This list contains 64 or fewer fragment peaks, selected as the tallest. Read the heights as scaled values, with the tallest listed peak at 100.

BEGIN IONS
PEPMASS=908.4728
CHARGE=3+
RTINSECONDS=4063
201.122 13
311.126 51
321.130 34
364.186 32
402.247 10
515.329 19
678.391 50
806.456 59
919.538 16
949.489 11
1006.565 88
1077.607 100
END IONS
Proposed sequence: SLYLTGGQQPTASDNIASLQYINIR
Confidence in the match: 90%
PTMs: none
Theoretical neutral mass: 2722.3926 Da
Intensity explained: 80%
Cleavages seen: 9 of 24
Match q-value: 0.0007
Source protein: Small nuclear ribonucleoprotein Sm D1 (SMD1, Q02260)
Species: Saccharomyces cerevisiae
Termini: one end was not made by the enzyme
Order not fixed by the main ion series: S1-L2, L4-I16, N23-R25
Peak assignments: 201.122 b2+, 364.186 b3+, 402.247 y3+, 515.329 y4+, 678.391 y5+, 806.456 y6+, 919.538 y7+, 1006.565 y8+, 1077.607 y9+

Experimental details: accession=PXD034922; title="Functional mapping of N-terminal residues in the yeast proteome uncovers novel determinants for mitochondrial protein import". Source species: Saccharomyces cerevisiae. Recorded for this sample: strain: BY4741; material: cells; genotype: NAT3-protein A tagged; treatment: bait Nat3p (NatB); extract: IgG affinity purification of translating ribosomes (sel-TRAP). Protein digestion was performed with trypsin. The peptide ions were fragmented by HCD; the mass spectrometer was Q Exactive.